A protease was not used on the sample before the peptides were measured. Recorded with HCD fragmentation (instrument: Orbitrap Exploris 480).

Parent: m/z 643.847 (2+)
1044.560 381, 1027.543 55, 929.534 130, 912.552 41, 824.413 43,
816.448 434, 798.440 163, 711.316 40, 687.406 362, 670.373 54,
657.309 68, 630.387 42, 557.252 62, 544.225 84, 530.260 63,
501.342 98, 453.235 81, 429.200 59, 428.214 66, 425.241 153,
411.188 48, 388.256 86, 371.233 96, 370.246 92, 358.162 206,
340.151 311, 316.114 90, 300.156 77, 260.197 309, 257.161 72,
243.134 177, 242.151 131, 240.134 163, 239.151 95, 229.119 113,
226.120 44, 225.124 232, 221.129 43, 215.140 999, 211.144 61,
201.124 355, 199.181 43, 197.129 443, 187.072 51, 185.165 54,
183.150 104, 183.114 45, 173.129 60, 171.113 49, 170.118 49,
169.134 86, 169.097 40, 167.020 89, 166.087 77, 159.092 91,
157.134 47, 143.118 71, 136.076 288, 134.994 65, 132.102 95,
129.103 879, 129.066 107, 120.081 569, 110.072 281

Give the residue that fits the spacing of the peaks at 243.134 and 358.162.
The spacing comes out at 115.028. That corresponds to aspartate (D), residue mass 115.027.

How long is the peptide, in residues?
11 residues long.

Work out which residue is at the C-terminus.
Leucine or isoleucine, symbol L/I.

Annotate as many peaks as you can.
132.10 (y1+ +L) | 260.20 (y2+ +K) | 388.26 (y3+ +Q) | 501.34 (y4+ +L) | 630.39 (y5+ +E) | 687.41 (y6+ +G) | 816.45 (y7+ +E) | 929.53 (y8+ +I) | 1044.56 (y9+ +D) | 243.13 (b2+ +EI) | 358.16 (b3+ +D) | 657.31 (b6+ +IEG) | 370.25 (y3-H2O+) | 371.23 (y3-NH3+) | 670.37 (y6-NH3+) | 798.44 (y7-H2O+) | 225.12 (b2-H2O+) | 340.15 (b3-H2O+) | 453.24 (b4-H2O+) | 215.14 (a2+) | 187.07 (internal-EG) | 201.12 (internal-ID-CO) | 229.12 (internal-ID) | 242.15 (internal-LQ) | 257.16 (internal-QK) | 300.16 (internal-IEG) | 316.11 (internal-EGE) | 428.21 (internal-GELQ) | 429.20 (internal-IEGE)

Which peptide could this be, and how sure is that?
#1 EIDIEGELQKL (confidence 0.99)

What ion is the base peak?
Ion a2+ is the peak at m/z 215.140: the first 2 residues (EI), charge 1+, minus CO.

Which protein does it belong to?
Adenylosuccinate synthetase isozyme 2 (ADSS2, P30520, Homo sapiens), residues 210 to 220.

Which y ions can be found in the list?
y1, y2, y3, y4, y5, y6, y7, y8 and y9.

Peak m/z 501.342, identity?
The peak at m/z 501.342 is the ion y4+, which here means the last 4 residues (LQKL), charge 1+.